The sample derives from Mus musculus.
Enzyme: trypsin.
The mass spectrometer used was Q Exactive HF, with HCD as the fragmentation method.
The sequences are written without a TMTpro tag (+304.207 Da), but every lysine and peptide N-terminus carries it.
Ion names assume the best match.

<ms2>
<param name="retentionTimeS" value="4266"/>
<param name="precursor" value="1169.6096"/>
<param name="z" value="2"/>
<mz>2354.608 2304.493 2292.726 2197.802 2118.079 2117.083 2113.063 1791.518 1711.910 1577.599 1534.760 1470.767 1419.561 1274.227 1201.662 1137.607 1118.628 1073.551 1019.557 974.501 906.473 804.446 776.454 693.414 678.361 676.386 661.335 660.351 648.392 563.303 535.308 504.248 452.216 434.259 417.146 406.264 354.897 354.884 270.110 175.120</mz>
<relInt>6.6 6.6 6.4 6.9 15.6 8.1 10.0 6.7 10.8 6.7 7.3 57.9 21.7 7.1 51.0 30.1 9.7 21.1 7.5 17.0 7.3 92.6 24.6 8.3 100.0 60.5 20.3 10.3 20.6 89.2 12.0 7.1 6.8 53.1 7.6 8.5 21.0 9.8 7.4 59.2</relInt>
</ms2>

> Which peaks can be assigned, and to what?
- 175.120: y1 +R
- 678.361: y5
- 906.473: y7 +ID
- 1019.557: y8 +I
- 1118.628: y9 +V
- 1534.760: y13
- 434.259: b1 +E
- 563.303: b2 +E
- 676.386: b3 +I
- 804.446: b4 +Q
- 1073.551: b7 +PGD
- 660.351: y5-H2O
- 661.335: y5-NH3
- 1201.662: y10-CH4SO
- 1470.767: y13-CH4SO
- 1711.910: y15-CH4SO
- 406.264: a1
- 535.308: a2
- 648.392: a3
- 776.454: a4
- 1137.607: parent-CH4SO++
- 270.110: int. PGD
- 417.146: int. PGDM(+15.99)
- 504.248: int. IDQF

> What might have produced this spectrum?
EEIQPGDM(+15.99)VIIDQFIDR (very high)